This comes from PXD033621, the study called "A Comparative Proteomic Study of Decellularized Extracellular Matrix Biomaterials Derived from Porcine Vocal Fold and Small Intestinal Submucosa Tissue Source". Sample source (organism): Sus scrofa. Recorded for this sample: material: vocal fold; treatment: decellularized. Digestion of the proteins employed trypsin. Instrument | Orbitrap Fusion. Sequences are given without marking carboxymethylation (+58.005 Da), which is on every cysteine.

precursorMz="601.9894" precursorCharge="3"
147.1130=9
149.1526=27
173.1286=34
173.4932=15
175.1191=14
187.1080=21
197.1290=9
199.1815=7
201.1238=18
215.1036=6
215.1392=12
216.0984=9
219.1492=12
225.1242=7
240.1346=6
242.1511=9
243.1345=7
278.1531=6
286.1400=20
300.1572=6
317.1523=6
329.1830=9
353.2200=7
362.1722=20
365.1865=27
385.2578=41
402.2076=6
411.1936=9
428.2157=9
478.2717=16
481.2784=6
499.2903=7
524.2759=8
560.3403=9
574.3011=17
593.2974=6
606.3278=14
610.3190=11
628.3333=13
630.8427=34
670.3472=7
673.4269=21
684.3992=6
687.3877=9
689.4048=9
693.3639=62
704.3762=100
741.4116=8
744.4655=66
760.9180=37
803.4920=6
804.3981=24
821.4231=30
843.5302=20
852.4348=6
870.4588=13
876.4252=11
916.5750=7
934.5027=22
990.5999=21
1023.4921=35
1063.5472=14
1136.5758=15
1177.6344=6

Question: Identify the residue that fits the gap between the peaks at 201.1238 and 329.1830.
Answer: The residue matching the gap of 128.0592 is glutamine (Q), residue mass 128.0586.

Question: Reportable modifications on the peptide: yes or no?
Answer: None to report.

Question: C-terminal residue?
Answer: Lysine (K)

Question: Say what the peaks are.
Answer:
* 147.1130 = y1+
* 278.1531 = y2+
* 365.1865 = y3+
* 478.2717 = y4+
* 606.3278 = y5+
* 693.3639 = y6+
* 821.4231 = y7+
* 934.5027 = y8+
* 1063.5472 = y9+
* 201.1238 = b2+
* 329.1830 = b3+
* 499.2903 = b5+
* 628.3333 = b6+
* 741.4116 = b7+
* 870.4588 = b8+
* 804.3981 = y7-NH3+
* 402.2076 = y7-H2O++
* 481.2784 = b5-H2O+
* 610.3190 = b6-H2O+
* 852.4348 = b8-H2O+
* 173.1286 = a2+
* 300.1572 = internal-GLE
* 428.2157 = internal-QGLE

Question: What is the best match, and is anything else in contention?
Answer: TVQGLEIELQSQLSMK (99%)

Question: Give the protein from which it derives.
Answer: Keratin 15 (KRT15, A0A8D1RBU8), residues 432 to 447.

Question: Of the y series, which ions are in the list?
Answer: y1, y2, y3, y4, y5, y6, y7, y8 and y9.